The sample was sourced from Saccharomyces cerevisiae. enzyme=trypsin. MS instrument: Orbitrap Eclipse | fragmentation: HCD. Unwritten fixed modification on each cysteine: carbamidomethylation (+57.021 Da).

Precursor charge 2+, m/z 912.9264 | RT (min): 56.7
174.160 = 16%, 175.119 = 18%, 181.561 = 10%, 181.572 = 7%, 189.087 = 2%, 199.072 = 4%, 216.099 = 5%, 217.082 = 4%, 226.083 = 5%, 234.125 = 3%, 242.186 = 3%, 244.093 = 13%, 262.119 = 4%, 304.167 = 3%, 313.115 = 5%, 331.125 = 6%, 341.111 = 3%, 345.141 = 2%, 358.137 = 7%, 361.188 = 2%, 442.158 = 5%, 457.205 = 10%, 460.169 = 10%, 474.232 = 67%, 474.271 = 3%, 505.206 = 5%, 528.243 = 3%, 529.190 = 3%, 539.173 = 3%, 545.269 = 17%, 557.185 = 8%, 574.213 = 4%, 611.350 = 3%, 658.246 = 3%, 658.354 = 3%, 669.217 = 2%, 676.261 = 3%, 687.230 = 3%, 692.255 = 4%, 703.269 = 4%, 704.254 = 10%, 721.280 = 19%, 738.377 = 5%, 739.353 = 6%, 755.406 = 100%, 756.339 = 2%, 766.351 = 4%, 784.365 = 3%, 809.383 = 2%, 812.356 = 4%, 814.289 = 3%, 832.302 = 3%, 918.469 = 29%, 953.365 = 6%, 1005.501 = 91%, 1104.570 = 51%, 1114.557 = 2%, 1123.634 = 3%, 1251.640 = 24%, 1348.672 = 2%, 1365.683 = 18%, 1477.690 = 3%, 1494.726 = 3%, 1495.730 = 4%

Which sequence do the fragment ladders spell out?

The 2+ precursor at m/z 912.9264 corresponds to a neutral mass of 1823.838 Da.

y ladder as read from the C-terminus, with water plus a proton (19.018) as the base:
y1 175.119: +156.101 = R
y ion 474.232: +299.113 = a gap (residues unknown)
y ion 545.269: +71.037 = A
y ion 658.354: +113.085 = L/I
y ion 755.406: +97.052 = P
y ion 918.469: +163.063 = Y
y ion 1005.501: +87.032 = S
y ion 1104.570: +99.069 = V
y ion 1251.640: +147.070 = F
y ion 1365.683: +114.043 = N
y ion 1494.726: +129.043 = E
The last y ion falls 330.12 short of MH+, which corresponds to a gap (residues unknown)

The b-ion series, read from the N-terminus, with a start of 1.007 (one proton):
b2 217.082: +216.075 = maybe D + T, or E + S; order not shown
b3 331.125: +114.043 = N
b4 460.169: +129.044 = E
b5 574.213: +114.044 = N
b6 721.280: +147.067 = F

Combined: [216.075]NENFVSYPLA[299.113]R. These steps give only the mass of each gap. Read L as L or I.

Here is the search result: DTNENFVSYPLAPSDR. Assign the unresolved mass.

216.075 = DT (calculated 216.075)
299.113 = PSD (calculated 299.112)
Its calculated mass is 1823.833 Da, and the precursor gives 1823.838.

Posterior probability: 0.99
Annotation: y1 at 175.119 | y4 at 474.232 | y5 at 545.269 | y6 at 658.354 | y7 at 755.406 | y8 at 918.469 | y9 at 1005.501 | y10 at 1104.570 | y11 at 1251.640 | y12 at 1365.683 | y13 at 1494.726 | b2 at 217.082 | b3 at 331.125 | b4 at 460.169 | b5 at 574.213 | b6 at 721.280 | y4-17 at 457.205 | y5-17 at 528.243 | y7-17 at 738.377 | y13-17 at 1477.690 | y13-17^2 at 739.353 | b2-18 at 199.072 | b3-18 at 313.115 | b4-18 at 442.158 | b5-17 at 557.185 | b6-18 at 703.269 | b6-17 at 704.254 | a2 at 189.087 | internal TN at 216.099 | internal NE-18 at 226.083 | internal NF-28 at 234.125 | internal NE at 244.093 | internal NF at 262.119 | internal TNE at 345.141 | internal NEN at 358.137 | internal NFV at 361.188 | internal NENF at 505.206 | y13 isotope at 1495.730